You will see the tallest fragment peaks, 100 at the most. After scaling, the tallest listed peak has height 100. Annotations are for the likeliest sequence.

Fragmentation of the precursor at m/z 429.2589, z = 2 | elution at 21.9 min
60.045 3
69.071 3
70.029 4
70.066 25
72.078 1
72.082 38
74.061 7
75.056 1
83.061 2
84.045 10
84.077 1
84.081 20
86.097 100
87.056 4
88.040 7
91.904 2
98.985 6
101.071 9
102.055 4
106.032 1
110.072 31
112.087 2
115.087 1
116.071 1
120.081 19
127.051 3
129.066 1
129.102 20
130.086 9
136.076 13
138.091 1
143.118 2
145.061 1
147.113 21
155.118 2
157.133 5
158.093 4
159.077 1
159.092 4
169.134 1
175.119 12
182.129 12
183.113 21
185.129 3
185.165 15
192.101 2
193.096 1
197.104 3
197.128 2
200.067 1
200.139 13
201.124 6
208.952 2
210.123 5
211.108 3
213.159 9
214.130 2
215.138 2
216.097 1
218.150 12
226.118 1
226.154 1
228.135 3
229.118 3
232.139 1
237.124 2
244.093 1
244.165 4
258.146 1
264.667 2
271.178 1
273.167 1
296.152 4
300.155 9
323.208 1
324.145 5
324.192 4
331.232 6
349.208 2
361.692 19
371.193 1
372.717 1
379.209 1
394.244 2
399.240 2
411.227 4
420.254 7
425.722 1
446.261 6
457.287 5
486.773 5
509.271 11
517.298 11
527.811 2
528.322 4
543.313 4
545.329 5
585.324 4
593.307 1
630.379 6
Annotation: [(86.10, "imm(L/I)"), (72.08, "imm(V)"), (147.11, "y1"), (129.10, "y1-H2O"), (84.08, "imm(K-NH3)"), (185.17, "internal VL-CO"), (200.14, "a2"), (218.15, "y2"), (509.27, "b5-H2O"), (517.30, "y5"), (84.05, "imm(Q-NH3)"), (101.07, "a1"), (213.16, "internal VL"), (130.09, "y1-NH3"), (300.16, "internal LAD"), (420.25, "parent-H2O++"), (88.04, "imm(D)"), (630.38, "y6"), (331.23, "y3"), (201.12, "y2-NH3"), (446.26, "y4"), (210.12, "b2-H2O"), (157.13, "internal LA-CO"), (324.19, "b3-NH3"), (185.13, "internal LA"), (229.12, "internal DI"), (211.11, "b2-NH3"), (228.14, "b2"), (394.24, "b4-H2O"), (371.19, "internal ADIA"), (323.21, "b3-H2O")]
Best candidate: QVLADIAK [0.99]
Modified residues: none | Explained intensity: 56% | Bond coverage: 6 of 7 | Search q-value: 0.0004 | Protein: La-related protein 7 (LARP7, Q4G0J3) | Protein's organism: Homo sapiens | Observed mass: 856.503 Da

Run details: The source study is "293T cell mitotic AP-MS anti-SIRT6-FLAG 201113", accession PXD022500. Sample origin: Homo sapiens. The study asks how SIRT6 and the anaphase-promoting complex (APC/C) regulate each other during mitosis. HEK293T cells stably expressing FLAG-tagged SIRT6 or an empty vector were arrested in mitosis with paclitaxel, and anti-FLAG immunoprecipitates were analysed by affinity purification mass spectrometry to find SIRT6 interaction partners. The sample: strain: HEK293T; material: cells; treatment: paclitaxel (mitotic arrest); time: mitosis; medium: DMEM with 10% fetal bovine serum; extract: anti-FLAG immunoprecipitation, in-gel digest. Protease: trypsin. Precursors were fragmented using HCD; instrument: Q Exactive HF.